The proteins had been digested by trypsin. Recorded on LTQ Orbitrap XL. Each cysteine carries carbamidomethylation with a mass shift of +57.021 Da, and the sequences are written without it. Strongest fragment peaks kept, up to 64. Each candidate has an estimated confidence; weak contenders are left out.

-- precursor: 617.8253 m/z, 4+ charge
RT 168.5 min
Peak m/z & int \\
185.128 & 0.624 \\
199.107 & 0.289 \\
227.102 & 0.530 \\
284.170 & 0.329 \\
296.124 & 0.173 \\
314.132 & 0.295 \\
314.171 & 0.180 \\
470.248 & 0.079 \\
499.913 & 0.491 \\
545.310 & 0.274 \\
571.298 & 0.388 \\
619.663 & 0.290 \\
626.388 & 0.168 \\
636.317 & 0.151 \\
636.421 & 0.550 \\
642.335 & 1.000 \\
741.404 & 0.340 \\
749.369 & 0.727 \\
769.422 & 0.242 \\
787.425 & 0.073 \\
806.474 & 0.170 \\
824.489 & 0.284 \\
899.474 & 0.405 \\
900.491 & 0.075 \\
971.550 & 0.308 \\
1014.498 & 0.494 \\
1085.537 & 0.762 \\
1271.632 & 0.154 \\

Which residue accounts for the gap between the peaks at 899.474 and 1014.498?
Observed difference: 115.024. Matching residue: aspartate (D). Residue mass: 115.027.

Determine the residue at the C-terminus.
Lysine, K.

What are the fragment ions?
ion	m/z
y2	284.170
y3	470.248
y4	571.298
y5	642.335
y6	741.404
y8	899.474
y9	1014.498
y10	1085.537
y12	1271.632
y12++	636.317
y14++	749.369
y14+++	499.913
b2	185.128
b3	314.171
b6	626.388
b8	824.489
b9	971.550
b8-H2O	806.474
internal PT	199.107
internal PE	227.102
internal PES-H2O	296.124
internal PES	314.132

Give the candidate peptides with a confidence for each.
AIEIKAPTFPESVADGTVATWHK
Probability correct: 99%